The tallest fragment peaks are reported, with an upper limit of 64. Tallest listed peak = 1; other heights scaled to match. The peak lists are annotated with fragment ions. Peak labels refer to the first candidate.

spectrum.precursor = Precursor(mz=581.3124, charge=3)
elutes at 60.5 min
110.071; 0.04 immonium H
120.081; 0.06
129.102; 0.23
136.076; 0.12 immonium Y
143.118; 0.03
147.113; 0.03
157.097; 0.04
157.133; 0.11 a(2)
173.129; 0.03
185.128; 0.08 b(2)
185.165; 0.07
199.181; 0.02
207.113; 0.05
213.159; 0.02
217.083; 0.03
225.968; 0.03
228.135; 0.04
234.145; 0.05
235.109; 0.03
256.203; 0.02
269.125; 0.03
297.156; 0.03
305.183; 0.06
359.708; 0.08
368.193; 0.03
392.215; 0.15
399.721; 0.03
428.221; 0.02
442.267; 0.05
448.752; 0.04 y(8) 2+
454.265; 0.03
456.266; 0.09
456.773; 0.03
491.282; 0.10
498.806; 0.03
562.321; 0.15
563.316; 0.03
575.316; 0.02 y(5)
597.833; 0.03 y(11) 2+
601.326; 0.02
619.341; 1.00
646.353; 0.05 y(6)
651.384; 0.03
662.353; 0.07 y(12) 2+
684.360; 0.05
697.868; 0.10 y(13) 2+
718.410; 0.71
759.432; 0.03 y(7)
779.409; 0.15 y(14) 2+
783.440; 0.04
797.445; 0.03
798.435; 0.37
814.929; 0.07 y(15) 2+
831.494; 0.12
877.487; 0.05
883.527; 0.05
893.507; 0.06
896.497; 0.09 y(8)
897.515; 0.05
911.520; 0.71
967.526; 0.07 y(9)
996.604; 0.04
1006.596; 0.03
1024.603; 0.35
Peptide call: LAYAENIAHLAESALR
Reliability: 99%
Calculated mass: 1740.9159 Da
Precursor mass error: -0.3 ppm
Bond coverage: 10 of 15
Another precursor seems to contribute: KVGPSLSELIVGAVSASK/3 at m/z 581.34, with y(1) 147.11, y(2) 234.15, y(3) 305.18, y(4) 392.22, y(5) 491.28, y(6) 562.32, y(7) 619.34, y(8) 718.41, b(8) 798.44, y(9) 831.49, b(9) 911.52, b(10) 1024.60

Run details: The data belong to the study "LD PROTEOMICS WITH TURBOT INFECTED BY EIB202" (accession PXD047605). Species sampled: Scophthalmus maximus. Sample details: material: liver lipid droplets; time: 48 hours post-injection; treatment: PBS injection (control). The digestion used trypsin. MS instrument: Q Exactive HF | fragmentation: HCD.